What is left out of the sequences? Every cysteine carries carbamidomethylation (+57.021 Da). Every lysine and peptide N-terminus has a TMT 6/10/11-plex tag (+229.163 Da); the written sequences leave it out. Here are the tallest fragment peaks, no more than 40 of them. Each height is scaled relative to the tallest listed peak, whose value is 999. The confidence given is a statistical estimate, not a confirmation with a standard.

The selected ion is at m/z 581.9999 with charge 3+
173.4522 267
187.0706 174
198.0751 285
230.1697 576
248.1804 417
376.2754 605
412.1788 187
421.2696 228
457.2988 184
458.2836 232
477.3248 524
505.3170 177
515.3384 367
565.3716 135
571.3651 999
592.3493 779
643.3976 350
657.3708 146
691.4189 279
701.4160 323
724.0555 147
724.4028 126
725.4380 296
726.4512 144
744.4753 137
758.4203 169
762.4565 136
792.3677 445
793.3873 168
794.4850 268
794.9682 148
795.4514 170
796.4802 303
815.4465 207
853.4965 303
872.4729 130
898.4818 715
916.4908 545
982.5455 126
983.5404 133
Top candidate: DLLPGAGEAVDTK
Estimated confidence: 0.99
Modified residues: only the fixed ones
Calculated mass: 1742.9820 Da
Explained intensity: 44%
Precursor neutral mass: 1742.978 Da
Marked peaks: [(571.37, "b3+"), (592.35, "y3+"), (376.28, "y1+"), (230.17, "tag ion"), (477.32, "y2+"), (853.50, "b7+"), (796.48, "b6+"), (725.44, "b5+"), (691.42, "y4+"), (458.28, "b2+"), (762.46, "y5+"), (983.54, "b8+ iso1"), (982.55, "b8+")]

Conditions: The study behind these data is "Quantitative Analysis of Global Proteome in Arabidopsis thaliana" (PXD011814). This one is from Arabidopsis thaliana. Sample conditions: material: seedling. Protease for the digest: trypsin. The fragmentation method was HCD, and the measurements were made on Q Exactive.